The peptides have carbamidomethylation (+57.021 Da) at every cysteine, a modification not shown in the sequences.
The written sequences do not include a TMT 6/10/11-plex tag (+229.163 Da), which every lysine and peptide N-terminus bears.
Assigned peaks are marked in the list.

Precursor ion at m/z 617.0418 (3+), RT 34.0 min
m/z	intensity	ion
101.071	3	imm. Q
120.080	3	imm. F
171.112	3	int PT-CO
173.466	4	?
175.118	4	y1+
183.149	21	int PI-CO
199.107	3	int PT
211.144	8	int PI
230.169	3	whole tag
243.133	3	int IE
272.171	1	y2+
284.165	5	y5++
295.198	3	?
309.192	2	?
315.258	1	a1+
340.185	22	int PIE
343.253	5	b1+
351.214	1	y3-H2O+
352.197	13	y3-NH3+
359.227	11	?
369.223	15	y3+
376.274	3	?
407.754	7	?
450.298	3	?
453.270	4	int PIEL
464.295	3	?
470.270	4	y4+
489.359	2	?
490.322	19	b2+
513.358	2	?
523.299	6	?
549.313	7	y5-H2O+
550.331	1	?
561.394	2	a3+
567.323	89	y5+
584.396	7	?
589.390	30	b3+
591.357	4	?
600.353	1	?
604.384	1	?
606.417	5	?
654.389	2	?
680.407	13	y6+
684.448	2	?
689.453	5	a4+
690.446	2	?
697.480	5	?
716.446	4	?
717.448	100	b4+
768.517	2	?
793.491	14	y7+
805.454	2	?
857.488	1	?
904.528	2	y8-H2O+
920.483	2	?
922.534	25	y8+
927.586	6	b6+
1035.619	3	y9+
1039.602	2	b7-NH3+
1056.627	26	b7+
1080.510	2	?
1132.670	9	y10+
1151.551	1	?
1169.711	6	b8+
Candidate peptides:
1. LFVQPIELLPTPPR 99%
Modified residues: only the fixed ones | Error: -2.2 ppm | Matched intensity: 84% | Backbone bonds with an ion: 13 of 13 | Protein's organism: Chaetomium thermophilum

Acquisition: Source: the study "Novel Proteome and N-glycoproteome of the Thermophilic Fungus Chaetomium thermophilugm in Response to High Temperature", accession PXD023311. The sample comes from Thermochaetoides thermophila. Sample conditions: strain: CGMCC 3.17990; material: mycelium; medium: CCM medium; time: 3 days growth; temperature: 30, 50 and 55 °C mixed in one TMT set; fraction: 12. Digest: trypsin. Peptides were fragmented with HCD and the spectra were recorded on Q Exactive Plus.